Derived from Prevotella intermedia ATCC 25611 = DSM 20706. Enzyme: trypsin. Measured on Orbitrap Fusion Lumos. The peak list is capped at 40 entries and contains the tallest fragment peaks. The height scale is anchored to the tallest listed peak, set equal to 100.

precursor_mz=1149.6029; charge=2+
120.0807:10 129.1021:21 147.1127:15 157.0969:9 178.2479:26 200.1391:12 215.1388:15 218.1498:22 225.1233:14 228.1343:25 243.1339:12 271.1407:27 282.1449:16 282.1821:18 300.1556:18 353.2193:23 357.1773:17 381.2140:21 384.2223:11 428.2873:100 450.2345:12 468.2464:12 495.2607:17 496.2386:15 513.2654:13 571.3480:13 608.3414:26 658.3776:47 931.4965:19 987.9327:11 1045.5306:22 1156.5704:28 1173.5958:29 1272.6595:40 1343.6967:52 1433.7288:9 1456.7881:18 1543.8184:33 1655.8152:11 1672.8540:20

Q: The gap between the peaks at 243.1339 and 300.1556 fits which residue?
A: Gap: 57.0217 | Match: glycine (G) | Residue mass: 57.0215

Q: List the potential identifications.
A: EIGVNLESLAVQNC(+57.02)ISE(+14.02)PLAK
Estimated probability: 0.90

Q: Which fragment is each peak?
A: 129.1021: y1-H2O, 147.1127: y1, 157.0969: int(GV), 200.1391: y2-H2O, 215.1388: a2, 218.1498: y2, 225.1233: b2-H2O, 228.1343: int(NL), 243.1339: b2, 271.1407: int(GVN), 282.1449: b3-H2O, 282.1821: int(PLA), 300.1556: b3, 357.1773: int(NLE), 381.2140: b4-H2O, 384.2223: int(IGVN), 428.2873: y4, 495.2607: b5-H2O, 496.2386: b5-NH3, 513.2654: b5, 571.3480: y5, 608.3414: b6-H2O, 658.3776: y6, 931.4965: y8, 1045.5306: y9, 1156.5704: y10-NH3, 1173.5958: y10, 1272.6595: y11, 1343.6967: y12, 1456.7881: y13, 1543.8184: y14, 1655.8152: y15-NH3, 1672.8540: y15

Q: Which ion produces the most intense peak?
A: That peak, m/z 428.2873, is y4: the last 4 residues (PLAK), charge 1+.

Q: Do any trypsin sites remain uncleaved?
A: The peptide contains none.

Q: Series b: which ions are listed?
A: b2, b3 and b5.